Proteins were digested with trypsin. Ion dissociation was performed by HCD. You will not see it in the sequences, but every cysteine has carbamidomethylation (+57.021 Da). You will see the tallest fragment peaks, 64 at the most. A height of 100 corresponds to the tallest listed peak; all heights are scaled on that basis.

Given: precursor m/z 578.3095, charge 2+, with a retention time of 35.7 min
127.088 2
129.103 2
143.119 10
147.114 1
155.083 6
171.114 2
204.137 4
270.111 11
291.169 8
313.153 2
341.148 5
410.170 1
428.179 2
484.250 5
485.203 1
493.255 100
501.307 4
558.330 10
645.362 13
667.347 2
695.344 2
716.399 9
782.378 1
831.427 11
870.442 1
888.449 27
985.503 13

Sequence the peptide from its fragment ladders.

For the precursor at m/z 578.3095 in charge state 2+, the neutral mass is 1154.604 Da.

y series from the C-terminal end, starting value H2O + H+ (19.018):
y1 147.114: +128.096 = K
y2 204.137: +57.023 = G
y3 291.169: +87.032 = S
y5 501.307: +210.138 = a gap, perhaps L/I + P
y6 558.330: +57.023 = G
y7 645.362: +87.032 = S
y8 716.399: +71.037 = A
y9 831.427: +115.028 = D
y10 888.449: +57.022 = G
y11 985.503: +97.054 = P
From the end of the y ladder to the whole peptide (MH+): 170.11 = a gap, perhaps A + V, or G + L/I

So far the sequence reads <170.11>PGDASG<210.138>SGK, with masses in place of the unread parts.

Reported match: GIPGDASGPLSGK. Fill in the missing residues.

Gap 170.11 -> GI (170.106)
Gap 210.138 -> PL (210.137)
The whole peptide comes to 1154.593 Da, against 1154.604 measured.

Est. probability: 99%
What each peak is:
- y1+, 147.114
- y2+, 204.137
- y3+, 291.169
- y5+, 501.307
- y6+, 558.330
- y7+, 645.362
- y8+, 716.399
- y9+, 831.427
- y10+, 888.449
- y11+, 985.503
- y11++, 493.255
- b2+, 171.114
- y1-H2O+, 129.103
- y10-H2O+, 870.442
- y11-H2O++, 484.250
- a2+, 143.119
- int(PG-CO), 127.088
- int(PG), 155.083
- int(PGD), 270.111
- int(ASGP), 313.153
- int(PGDA), 341.148
- int(PGDAS), 428.179
- int(PGDASG), 485.203